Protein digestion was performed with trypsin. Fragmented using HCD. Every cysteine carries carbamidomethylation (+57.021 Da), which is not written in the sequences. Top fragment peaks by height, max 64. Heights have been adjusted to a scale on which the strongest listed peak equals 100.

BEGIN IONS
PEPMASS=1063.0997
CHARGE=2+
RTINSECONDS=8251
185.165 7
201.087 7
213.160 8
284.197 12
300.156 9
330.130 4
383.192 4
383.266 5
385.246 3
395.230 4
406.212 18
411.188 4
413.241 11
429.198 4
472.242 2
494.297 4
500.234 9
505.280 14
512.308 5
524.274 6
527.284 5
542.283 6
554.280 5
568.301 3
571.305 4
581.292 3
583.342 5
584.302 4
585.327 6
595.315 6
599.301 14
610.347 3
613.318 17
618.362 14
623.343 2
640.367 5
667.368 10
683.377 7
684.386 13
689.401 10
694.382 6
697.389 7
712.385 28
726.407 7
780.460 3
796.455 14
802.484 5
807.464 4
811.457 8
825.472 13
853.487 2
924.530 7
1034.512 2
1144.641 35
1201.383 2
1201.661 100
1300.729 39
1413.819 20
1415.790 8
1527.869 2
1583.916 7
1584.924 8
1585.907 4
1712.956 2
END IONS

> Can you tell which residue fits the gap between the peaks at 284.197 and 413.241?
The peaks are 129.044 apart, matching glutamate (E) with residue mass 129.043.

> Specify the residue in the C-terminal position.
K, lysine.

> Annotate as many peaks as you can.
406.212 y4; 505.280 y5; 618.362 y6; 689.401 y7; 802.484 y8; 1144.641 y12; 1201.661 y13; 1300.729 y14; 1413.819 y15; 1583.916 y17; 1712.956 y18; 213.160 b2; 284.197 b3; 413.241 b4; 542.283 b5; 599.301 b6; 712.385 b7; 825.472 b8; 395.230 b4-H2O; 524.274 b5-H2O; 581.292 b6-H2O; 694.382 b7-H2O; 807.464 b8-H2O; 185.165 a2; 385.246 a4; 571.305 a6; 201.087 int. AE; 300.156 int. VAE; 330.130 int. AEE; 383.266 int. GLLV; 429.198 int. VAEE; 527.284 int. PSSALA; 1584.924 y17 13C

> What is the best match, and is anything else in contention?
LVAEEGLLVGPSSALALVGAMK
Assignment confidence: 99%

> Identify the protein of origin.
Cystathionine beta-synthase (B9G79_00680, A0A1Z3N3X8, Bdellovibrio bacteriovorus), residues 265 to 286.